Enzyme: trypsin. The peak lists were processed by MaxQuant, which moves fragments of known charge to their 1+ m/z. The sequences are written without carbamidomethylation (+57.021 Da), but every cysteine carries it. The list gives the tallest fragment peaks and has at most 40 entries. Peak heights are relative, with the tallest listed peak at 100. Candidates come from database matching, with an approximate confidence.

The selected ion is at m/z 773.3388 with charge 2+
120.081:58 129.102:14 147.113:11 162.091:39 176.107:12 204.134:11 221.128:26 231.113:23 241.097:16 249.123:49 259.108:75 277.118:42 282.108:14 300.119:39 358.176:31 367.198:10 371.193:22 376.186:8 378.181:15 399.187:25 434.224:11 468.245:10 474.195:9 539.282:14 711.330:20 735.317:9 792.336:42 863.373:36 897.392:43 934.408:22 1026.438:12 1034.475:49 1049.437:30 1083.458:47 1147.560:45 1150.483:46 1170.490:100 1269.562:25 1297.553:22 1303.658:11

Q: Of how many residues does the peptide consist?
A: The peptide has 14 residues.

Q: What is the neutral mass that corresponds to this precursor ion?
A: It is 1544.663 Da, since (m/z − 1.00728) × 2 gives that value.

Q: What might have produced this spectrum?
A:
- FTFTDAAGSEENEK | high, 99%

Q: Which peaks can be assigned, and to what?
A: 120.081 [imm. F]; 129.102 [y1-H2O]; 147.113 [y1]; 221.128 [a2]; 231.113 [b2-H2O]; 249.123 [b2]; 378.181 [b3-H2O]; 735.317 [y6]; 792.336 [y7]; 863.373 [y8]; 934.408 [y9]; 1049.437 [y10]; 1150.483 [y11]; 1297.553 [y12]